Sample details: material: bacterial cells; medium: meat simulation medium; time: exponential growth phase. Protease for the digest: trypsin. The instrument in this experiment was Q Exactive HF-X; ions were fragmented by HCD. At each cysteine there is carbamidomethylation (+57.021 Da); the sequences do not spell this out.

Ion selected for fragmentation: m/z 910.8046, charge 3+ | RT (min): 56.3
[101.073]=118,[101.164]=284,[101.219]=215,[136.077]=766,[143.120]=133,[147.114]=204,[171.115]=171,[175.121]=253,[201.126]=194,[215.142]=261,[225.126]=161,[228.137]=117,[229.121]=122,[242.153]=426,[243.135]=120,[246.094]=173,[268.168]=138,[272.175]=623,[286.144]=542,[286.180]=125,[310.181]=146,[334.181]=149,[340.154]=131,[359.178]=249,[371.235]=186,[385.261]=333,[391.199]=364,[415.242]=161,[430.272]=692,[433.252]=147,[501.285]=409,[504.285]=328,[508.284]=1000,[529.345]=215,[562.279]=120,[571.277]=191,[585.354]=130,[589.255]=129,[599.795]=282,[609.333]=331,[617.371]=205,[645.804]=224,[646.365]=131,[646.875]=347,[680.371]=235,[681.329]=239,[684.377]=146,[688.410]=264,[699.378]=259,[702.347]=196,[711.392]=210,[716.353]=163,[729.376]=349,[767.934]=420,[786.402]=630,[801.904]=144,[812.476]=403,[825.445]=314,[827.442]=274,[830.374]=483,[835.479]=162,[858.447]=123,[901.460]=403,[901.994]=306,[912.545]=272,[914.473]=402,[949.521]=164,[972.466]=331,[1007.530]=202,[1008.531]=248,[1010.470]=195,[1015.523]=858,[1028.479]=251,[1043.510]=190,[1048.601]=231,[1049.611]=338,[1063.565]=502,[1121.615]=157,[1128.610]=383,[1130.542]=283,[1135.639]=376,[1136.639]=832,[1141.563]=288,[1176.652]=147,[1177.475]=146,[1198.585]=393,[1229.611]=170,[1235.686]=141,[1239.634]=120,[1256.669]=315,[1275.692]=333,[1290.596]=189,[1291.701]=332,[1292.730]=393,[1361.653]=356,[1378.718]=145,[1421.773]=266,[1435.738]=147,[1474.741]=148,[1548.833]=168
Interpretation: SRLDENDPTIGYIQITSFATPTYK (secure)
Modified residues: none; Precursor error: +13.6 ppm; Bonds covered: 16 of 23; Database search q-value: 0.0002; Source protein: S41 family peptidase (RAK27_17835, A0AAW9JUJ5); Taxon: Carnobacterium maltaromaticum
Peak assignments:
147.114: y1
310.181: y2
508.284: y4
609.333: y5
680.371: y6
827.442: y7
914.473: y8
1015.523: y9
1128.610: y10
1256.669: y11
1008.531: y18^2
830.374: b7
1028.479: b9
1141.563: b10
1198.585: b11
599.795: b11^2
1361.653: b12
681.329: b12^2
1474.741: b13
801.904: b14^2
858.447: b15^2
1239.634: y11-17
1010.470: b9-18
562.279: b10-18^2
334.181: internal-IGY
101.073: imm. Q
136.077: imm. Y
Another precursor seems to contribute: GIDIEGVSHVINAEIPR [z=2] - b2 171.115, y1 175.121, y2 272.175, b3 286.144, y3 385.261, y7 812.476, b10 1007.530, y9 1048.601, y10 1135.639